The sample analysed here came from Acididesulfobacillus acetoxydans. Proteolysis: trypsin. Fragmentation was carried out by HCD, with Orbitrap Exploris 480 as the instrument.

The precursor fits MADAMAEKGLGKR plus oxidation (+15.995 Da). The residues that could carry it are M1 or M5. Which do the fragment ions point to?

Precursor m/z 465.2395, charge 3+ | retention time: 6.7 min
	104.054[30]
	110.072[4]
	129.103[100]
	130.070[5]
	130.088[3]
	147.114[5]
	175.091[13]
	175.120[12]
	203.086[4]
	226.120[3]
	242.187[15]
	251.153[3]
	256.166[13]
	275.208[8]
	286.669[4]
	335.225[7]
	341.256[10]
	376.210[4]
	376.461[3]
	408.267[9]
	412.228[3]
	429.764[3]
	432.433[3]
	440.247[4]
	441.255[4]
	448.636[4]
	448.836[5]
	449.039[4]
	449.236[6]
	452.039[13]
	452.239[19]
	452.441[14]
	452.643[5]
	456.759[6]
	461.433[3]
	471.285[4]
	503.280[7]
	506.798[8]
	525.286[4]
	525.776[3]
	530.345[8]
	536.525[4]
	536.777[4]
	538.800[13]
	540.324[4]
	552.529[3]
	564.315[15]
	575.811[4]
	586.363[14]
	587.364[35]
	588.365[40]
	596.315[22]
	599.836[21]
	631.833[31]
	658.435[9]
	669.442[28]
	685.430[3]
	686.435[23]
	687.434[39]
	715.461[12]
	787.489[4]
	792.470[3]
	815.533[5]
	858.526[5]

Modification site M5, peptide MADAM[Oxidation]AEKGLGKR. Take y10 2+ at 538.800, y11 2+ at 596.315 and y12 2+ at 631.833: this evidence fits M5 and not M1.

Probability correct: 99%
Peaks accounted for:
631.833	y12 2+
104.054	Imm-M
596.315	y11 2+
599.836	y12-CH4SO 2+
564.315	y11-CH4SO 2+
175.091	a2
538.800	y10 2+
175.120	y1
658.435	y6
530.345	y5
506.798	y10-CH4SO 2+
503.280	y9 2+
858.526	y8
203.086	b2
471.285	y9-CH4SO 2+
787.489	y7
429.764	y8 2+